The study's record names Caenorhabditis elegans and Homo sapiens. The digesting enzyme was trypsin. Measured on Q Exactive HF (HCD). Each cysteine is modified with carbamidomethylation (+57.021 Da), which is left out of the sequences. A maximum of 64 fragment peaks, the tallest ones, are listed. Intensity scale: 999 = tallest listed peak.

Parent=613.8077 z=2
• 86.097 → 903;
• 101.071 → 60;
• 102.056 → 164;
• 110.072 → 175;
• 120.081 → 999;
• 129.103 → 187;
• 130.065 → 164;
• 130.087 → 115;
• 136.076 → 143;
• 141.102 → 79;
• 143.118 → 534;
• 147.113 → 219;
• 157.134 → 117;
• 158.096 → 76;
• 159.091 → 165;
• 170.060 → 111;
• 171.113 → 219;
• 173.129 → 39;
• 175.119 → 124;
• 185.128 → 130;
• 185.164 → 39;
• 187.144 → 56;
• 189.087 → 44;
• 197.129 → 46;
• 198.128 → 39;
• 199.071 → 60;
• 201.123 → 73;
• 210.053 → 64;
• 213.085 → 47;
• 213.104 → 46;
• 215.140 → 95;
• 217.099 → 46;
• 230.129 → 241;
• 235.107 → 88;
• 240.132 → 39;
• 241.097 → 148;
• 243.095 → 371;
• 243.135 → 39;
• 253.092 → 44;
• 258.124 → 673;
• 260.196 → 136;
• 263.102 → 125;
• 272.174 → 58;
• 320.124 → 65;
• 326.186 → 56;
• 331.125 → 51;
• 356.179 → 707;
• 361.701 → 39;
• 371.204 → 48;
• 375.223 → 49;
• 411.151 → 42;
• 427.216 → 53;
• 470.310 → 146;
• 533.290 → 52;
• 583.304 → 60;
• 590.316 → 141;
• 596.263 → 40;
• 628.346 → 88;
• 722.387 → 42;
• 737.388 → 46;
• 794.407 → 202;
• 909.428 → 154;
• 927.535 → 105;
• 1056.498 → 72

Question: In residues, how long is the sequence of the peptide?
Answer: A total of 12 residues.

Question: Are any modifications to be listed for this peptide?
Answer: No modifications to list.

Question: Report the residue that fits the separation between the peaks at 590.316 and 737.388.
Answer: The difference is 147.072, which corresponds to phenylalanine (F), residue mass 147.068.

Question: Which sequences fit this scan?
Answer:
1) GLFDGFGGTDLK | 0.99

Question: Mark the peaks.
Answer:
* 86.097 = immonium L/I
* 120.081 = immonium F
* 129.103 = y1-H2O
* 130.087 = y1-NH3
* 143.118 = a2
* 147.113 = y1
* 171.113 = b2
* 235.107 = int. FD-CO
* 260.196 = y2
* 263.102 = int. FD
* 320.124 = int. FDG
* 331.125 = int. GGTD
* 375.223 = y3
* 533.290 = y5
* 590.316 = y6
* 737.388 = y7
* 794.407 = y8
* 909.428 = y9
* 1056.498 = y10

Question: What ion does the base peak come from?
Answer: Identity of m/z 120.081: immonium F - the immonium ion of phenylalanine.